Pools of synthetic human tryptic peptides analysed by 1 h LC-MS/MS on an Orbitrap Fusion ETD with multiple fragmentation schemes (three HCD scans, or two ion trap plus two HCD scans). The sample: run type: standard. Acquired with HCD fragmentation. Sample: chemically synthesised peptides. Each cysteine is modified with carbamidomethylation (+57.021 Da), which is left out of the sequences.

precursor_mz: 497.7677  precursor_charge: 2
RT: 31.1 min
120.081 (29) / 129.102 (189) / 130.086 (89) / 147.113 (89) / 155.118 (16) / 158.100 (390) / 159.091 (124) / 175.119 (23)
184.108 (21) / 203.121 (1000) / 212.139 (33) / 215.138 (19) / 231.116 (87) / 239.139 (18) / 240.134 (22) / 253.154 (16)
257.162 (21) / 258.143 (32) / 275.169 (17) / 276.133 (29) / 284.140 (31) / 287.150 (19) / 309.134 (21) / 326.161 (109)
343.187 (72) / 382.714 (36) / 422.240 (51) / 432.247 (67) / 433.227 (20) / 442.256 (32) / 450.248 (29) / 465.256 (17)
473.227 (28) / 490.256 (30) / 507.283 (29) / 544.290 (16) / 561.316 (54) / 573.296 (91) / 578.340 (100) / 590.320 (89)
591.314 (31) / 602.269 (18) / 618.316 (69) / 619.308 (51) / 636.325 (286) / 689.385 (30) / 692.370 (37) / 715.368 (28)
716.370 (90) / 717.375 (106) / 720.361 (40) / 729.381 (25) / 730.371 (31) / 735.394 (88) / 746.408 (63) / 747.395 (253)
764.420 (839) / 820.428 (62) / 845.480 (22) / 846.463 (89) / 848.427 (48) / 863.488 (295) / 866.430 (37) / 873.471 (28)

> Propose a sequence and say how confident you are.
MVWRFQK
ID confidence: 99%
Next best: nothing close

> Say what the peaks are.
147.113: y(1) | 275.169: y(2) | 422.240: y(3) | 578.340: y(4) | 764.420: y(5) | 382.714: y(5)^2 | 863.488: y(6) | 432.247: y(6)^2 | 231.116: b(2) | 573.296: b(4) | 287.150: b(4)^2 | 720.361: b(5) | 848.427: b(6) | 129.102: y(1)-18 | 130.086: y(1)-17 | 257.162: y(2)-18 | 258.143: y(2)-17 | 561.316: y(4)-17 | 747.395: y(5)-17 | 846.463: y(6)-17 | 203.121: a(2) | 692.370: a(5) | 820.428: a(6) | 276.133: int. FQ | 343.187: int. WR | 442.256: int. VWR | 490.256: int. WRF | 618.316: int. WRFQ | 120.081: imm F | 159.091: imm W

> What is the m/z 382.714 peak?
m/z 382.714 is labelled y(5)^2, which refers to the last 5 residues (WRFQK), charge 2+.

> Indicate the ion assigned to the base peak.
m/z 203.121 represents a(2), namely the first 2 residues (MV), charge 1+, minus CO.

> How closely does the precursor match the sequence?
Compared with the calculated m/z (497.7682), the error amounts to -1.0 ppm.